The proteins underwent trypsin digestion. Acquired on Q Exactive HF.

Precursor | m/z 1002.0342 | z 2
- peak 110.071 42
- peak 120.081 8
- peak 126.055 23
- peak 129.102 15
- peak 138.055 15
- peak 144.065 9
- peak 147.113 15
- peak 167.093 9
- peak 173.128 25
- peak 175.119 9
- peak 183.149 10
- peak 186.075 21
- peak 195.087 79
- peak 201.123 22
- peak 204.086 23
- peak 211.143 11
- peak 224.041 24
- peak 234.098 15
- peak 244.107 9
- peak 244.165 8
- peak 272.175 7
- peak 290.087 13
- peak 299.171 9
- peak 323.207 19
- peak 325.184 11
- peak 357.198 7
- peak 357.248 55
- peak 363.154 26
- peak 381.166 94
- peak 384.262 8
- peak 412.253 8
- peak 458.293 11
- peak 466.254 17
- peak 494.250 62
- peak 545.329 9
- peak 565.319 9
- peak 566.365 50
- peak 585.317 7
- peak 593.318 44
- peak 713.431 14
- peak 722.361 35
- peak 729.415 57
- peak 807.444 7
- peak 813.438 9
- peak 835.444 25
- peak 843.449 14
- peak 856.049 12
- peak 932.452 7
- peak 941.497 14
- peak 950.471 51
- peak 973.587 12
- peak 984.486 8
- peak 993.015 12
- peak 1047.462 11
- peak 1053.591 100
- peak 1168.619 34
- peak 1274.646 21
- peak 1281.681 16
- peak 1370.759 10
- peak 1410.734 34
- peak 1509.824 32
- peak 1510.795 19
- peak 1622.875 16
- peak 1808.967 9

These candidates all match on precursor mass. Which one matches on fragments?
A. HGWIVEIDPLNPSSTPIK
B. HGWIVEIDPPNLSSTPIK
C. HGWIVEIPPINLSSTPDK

A (HGWIVEIDPLNPSSTPIK).

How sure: 0.99
Marked peaks:
- 110.071: imm H
- 129.102: y1-H2O
- 147.113: y1
- 167.093: a2
- 183.149: PL-CO internal
- 195.087: b2
- 211.143: PL internal
- 244.107: GW internal
- 325.184: PLN internal
- 357.248: y3
- 363.154: b3-H2O
- 381.166: b3
- 458.293: y4
- 466.254: a4
- 494.250: b4
- 545.329: y5
- 565.319: a5
- 593.318: b5
- 722.361: b6
- 729.415: y7
- 807.444: a7
- 835.444: b7
- 843.449: y8
- 932.452: b8-H2O
- 950.471: b8
- 993.015: parent-H2O++
- 1053.591: y10
- 1168.619: y11
- 1274.646: b11
- 1410.734: y13
- 1509.824: y14
- 1622.875: y15
- 1808.967: y16